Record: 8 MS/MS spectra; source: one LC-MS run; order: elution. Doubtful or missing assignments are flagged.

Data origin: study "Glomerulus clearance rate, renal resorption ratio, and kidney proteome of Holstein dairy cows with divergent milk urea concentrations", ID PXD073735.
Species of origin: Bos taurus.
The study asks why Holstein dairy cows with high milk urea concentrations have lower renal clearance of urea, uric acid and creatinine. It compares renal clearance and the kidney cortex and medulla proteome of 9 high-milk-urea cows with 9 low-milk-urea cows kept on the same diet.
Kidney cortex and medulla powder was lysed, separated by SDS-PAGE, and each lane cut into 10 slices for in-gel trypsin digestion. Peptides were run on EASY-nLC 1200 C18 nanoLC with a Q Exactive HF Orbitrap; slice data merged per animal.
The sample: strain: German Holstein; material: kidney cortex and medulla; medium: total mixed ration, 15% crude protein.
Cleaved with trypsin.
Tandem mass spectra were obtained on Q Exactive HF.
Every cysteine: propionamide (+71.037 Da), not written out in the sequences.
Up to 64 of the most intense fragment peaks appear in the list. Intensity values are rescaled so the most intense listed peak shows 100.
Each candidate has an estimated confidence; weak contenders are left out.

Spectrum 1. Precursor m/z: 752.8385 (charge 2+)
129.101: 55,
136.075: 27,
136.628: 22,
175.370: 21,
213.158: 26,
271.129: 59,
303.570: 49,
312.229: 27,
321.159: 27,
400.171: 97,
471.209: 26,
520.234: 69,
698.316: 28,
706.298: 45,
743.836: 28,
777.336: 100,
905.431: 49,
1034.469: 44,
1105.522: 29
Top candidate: (+27.99)-LEEAEKAADESER, good
What each peak is: [(271.129, "b2"), (400.171, "b3"), (471.209, "b4"), (520.234, "y4"), (706.298, "y6"), (743.836, "precursor-H2O++"), (777.336, "y7"), (905.431, "y8"), (1034.469, "y9")]

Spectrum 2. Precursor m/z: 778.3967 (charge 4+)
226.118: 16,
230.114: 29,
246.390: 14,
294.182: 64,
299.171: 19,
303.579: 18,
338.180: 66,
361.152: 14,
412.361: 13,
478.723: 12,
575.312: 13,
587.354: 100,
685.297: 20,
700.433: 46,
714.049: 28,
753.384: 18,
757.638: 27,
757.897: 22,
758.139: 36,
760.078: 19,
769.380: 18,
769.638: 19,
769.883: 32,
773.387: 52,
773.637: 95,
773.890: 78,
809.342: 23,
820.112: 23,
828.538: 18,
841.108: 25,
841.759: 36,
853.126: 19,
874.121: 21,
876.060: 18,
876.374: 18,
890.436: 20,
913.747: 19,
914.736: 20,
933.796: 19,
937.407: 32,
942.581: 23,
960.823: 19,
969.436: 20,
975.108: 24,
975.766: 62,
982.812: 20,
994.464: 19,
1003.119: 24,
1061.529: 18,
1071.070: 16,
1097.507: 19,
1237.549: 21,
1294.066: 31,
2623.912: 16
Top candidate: QTMQVDEHPRPQTTM(+15.99)EQLNKLPPVFK via the M+2 peak, fair
What each peak is: [(230.114, "b2"), (294.182, "y2"), (361.152, "b3"), (587.354, "y5"), (685.297, "b17+++"), (700.433, "y6"), (714.049, "y18+++"), (773.387, "precursor-H2O++++"), (773.637, "precursor-NH3++++"), (773.890, "precursor-NH3++++ iso1"), (828.538, "y7"), (841.108, "y21+++"), (874.121, "y22+++"), (942.581, "y8")]

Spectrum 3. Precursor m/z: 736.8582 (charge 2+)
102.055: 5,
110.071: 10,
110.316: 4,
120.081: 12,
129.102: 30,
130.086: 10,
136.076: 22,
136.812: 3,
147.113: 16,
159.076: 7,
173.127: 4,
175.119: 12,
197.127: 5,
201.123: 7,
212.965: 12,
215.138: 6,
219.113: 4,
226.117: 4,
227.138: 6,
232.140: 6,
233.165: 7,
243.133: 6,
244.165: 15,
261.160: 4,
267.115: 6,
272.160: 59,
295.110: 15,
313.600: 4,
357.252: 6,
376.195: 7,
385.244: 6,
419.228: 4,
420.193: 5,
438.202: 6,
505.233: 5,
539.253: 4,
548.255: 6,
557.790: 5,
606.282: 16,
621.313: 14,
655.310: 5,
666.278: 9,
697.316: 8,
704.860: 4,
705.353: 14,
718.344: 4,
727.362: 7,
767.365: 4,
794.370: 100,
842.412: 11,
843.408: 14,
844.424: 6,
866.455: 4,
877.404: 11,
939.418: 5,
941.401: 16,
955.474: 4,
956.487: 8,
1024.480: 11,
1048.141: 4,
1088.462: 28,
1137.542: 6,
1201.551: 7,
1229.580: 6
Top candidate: TGIIFM(+15.99)PGTTQM(+31.99)K, good
What each peak is: [(120.081, "imm F"), (129.102, "y1-H2O"), (130.086, "y1-NH3"), (147.113, "y1"), (159.076, "b2"), (233.165, "internal IF-CO"), (244.165, "a3"), (261.160, "internal IF"), (267.115, "internal FM(+15.99)-CO"), (272.160, "b3"), (295.110, "internal FM(+15.99)"), (385.244, "b4"), (420.193, "y3-H2O"), (438.202, "y3"), (539.253, "y4"), (697.316, "y6"), (704.860, "precursor-CH4SO++"), (794.370, "y7"), (877.404, "y8-CH4SO"), (941.401, "y8"), (1024.480, "y9-CH4SO"), (1088.462, "y9"), (1201.551, "y10")]

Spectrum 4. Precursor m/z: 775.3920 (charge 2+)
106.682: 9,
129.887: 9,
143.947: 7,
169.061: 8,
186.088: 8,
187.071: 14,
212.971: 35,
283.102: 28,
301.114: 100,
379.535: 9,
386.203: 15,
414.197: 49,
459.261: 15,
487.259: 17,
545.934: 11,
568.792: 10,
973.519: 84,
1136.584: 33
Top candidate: (+27.99)-SANIYPNFRPNTK, tentative
What each peak is: [(169.061, "b2-H2O"), (186.088, "internal AN"), (187.071, "b2"), (283.102, "b3-H2O"), (301.114, "b3"), (386.203, "a4"), (414.197, "b4"), (459.261, "y4"), (487.259, "y8++"), (568.792, "y9++"), (973.519, "y8"), (1136.584, "y9")]

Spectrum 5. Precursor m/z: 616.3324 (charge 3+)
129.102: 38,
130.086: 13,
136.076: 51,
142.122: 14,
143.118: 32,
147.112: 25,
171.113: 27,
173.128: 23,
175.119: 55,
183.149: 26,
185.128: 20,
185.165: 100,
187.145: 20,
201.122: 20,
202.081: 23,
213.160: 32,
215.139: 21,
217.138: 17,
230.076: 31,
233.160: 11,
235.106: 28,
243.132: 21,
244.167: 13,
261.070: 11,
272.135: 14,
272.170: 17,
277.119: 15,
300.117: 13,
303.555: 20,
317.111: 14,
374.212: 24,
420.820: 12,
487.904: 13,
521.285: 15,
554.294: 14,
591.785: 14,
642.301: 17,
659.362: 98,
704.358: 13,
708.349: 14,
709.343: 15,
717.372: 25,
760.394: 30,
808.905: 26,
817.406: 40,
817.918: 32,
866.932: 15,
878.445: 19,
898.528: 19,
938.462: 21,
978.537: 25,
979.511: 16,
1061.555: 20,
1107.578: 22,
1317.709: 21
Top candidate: IVNSDPIEESIKFAQR via the M+1 peak, firm
What each peak is: [(175.119, "y1"), (185.165, "a2"), (213.160, "b2"), (300.117, "internal SDP"), (317.111, "internal NSD"), (374.212, "y3"), (521.285, "y4"), (554.294, "y9++"), (659.362, "y11++"), (708.349, "y12-NH3++"), (760.394, "y13++"), (808.905, "y14-NH3++"), (817.406, "y14++"), (866.932, "y15++"), (978.537, "y8"), (1107.578, "y9"), (1317.709, "y11")]

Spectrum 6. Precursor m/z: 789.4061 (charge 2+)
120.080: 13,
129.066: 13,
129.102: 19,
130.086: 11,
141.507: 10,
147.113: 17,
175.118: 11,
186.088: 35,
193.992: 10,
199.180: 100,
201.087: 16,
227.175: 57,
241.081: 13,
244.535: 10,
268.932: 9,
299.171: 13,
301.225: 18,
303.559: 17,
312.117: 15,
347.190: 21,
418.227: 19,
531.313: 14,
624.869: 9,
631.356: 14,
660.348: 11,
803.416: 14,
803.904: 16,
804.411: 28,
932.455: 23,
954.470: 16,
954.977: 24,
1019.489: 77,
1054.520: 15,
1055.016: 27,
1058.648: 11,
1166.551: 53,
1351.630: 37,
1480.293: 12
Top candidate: LLGQFSEE(+14.02)ELAAEK, fair; or LLGQFSEEE(+14.02)LAAEK, speculative
Same sequence; the site is what is uncertain.
What each peak is (top candidate): [(120.080, "imm F"), (129.102, "y1-H2O"), (130.086, "y1-NH3"), (147.113, "y1"), (186.088, "internal GQ"), (199.180, "a2"), (201.087, "internal AE"), (227.175, "b2"), (299.171, "internal LGQ"), (347.190, "y3"), (418.227, "y4"), (531.313, "y5"), (660.348, "y6"), (803.416, "y7"), (932.455, "y8"), (1019.489, "y9"), (1166.551, "y10"), (1351.630, "y12")]

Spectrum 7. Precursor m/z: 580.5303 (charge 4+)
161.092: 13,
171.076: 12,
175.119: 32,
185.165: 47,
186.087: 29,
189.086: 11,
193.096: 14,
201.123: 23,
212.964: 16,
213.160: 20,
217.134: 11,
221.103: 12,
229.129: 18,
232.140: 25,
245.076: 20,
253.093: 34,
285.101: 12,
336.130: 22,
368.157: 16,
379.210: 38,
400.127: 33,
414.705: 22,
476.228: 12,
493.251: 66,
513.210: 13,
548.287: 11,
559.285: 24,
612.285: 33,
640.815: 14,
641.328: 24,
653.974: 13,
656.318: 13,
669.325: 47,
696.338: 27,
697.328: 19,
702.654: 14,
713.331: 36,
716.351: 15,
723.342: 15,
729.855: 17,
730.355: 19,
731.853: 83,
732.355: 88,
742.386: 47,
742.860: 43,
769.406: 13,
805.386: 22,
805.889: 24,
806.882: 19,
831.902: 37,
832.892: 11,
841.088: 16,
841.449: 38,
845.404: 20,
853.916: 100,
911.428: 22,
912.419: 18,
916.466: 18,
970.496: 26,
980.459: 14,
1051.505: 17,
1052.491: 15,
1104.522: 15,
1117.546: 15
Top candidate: VIM(+15.99)HDPFAMRPFFGYNFGR via the M+1 peak, good
What each peak is: [(175.119, "y1"), (185.165, "a2"), (213.160, "b2"), (232.140, "y2"), (253.093, "internal HD"), (285.101, "internal M(+15.99)H"), (368.157, "internal FGY"), (379.210, "y3"), (400.127, "internal M(+15.99)HD"), (476.228, "y4-NH3"), (493.251, "y4"), (513.210, "internal IM(+15.99)HD"), (612.285, "b5"), (656.318, "y5"), (696.338, "y11++"), (702.654, "y17+++"), (713.331, "y6"), (723.342, "y12-NH3++"), (729.855, "b12++"), (730.355, "b12++ iso1"), (731.853, "y12++"), (732.355, "y12++ iso1"), (805.386, "y13++"), (805.889, "y13++ iso1"), (831.902, "b14++"), (845.404, "y14-NH3++"), (853.916, "y14++"), (911.428, "y15++"), (1104.522, "y9")]

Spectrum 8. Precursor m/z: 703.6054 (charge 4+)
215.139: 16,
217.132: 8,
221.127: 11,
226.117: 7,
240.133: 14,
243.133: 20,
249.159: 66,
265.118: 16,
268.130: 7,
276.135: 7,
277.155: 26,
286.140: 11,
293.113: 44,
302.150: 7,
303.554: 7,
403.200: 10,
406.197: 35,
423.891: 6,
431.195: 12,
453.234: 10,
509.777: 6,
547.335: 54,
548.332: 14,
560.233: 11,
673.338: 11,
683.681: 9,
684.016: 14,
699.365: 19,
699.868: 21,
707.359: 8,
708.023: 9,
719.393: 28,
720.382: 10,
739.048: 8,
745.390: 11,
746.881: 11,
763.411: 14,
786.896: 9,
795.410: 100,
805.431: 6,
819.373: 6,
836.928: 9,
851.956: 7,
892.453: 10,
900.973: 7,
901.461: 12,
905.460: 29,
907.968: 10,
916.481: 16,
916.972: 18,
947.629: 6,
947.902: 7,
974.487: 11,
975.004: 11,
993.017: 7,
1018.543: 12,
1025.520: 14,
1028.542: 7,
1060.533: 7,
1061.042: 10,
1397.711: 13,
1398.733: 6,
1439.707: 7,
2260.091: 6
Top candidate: EGVYELATFQM(+15.99)KPGGPALWGDPFKR via the M+1 peak, firm
What each peak is: [(217.132, "y3-NH3++"), (226.117, "internal GPA"), (268.130, "b3-H2O"), (286.140, "b3"), (406.197, "internal YEL"), (431.195, "b4-H2O"), (453.234, "y7++"), (509.777, "y8++"), (547.335, "y4"), (560.233, "b5-H2O"), (683.681, "y18+++"), (684.016, "y18+++ iso1"), (699.365, "y13++"), (699.868, "y13++ iso1"), (707.359, "y19+++"), (719.393, "y6"), (763.411, "y14++"), (836.928, "y15++"), (892.453, "y16-NH3++"), (900.973, "y16++"), (905.460, "y7"), (974.487, "y17++"), (1018.543, "y8"), (1028.542, "y19-CH4SO++"), (1060.533, "y19++"), (1061.042, "y19++ iso1"), (1397.711, "y13")]